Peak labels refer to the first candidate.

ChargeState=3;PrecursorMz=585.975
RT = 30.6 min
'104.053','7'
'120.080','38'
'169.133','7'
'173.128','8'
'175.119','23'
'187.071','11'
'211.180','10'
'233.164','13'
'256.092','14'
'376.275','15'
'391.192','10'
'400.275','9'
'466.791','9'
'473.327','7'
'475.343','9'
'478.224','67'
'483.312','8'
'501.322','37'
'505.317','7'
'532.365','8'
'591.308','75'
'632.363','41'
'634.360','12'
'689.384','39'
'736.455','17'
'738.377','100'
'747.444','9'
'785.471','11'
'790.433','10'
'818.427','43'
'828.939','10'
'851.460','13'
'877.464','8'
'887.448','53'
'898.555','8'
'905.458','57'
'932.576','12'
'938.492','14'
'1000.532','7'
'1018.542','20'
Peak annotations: 104.053 = imm. M, 120.080 = imm. F, 175.119 = y1, 187.071 = int GE, 391.192 = y3, 400.275 = b2, 473.327 = a3, 478.224 = y4, 483.312 = b3-H2O, 501.322 = b3, 591.308 = y5, 632.363 = b4, 689.384 = b5, 738.377 = y6, 790.433 = a6, 818.427 = b6, 851.460 = y7, 877.464 = a7, 887.448 = b7-H2O, 905.458 = b7, 938.492 = y8, 1000.532 = b8-H2O, 1018.542 = b8
Call: [+229.1629]-GLTMGESLFLSTDR (very strong, 99%)
Calculated mass: 1754.9076 Da | Explained intensity: 79% | Bonds covered: 11 of 13 | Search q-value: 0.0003 | Taxon: Chaetomium thermophilum | Observed mass: 1754.903 Da

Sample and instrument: Organism: Thermochaetoides thermophila. Sample details: strain: CGMCC 3.17990; material: mycelium; medium: CCM medium; time: 3 days growth; temperature: 30, 50 and 55 °C mixed in one TMT set; fraction: 8. Proteolytic enzyme: trypsin. Run on Q Exactive Plus, fragmented with HCD.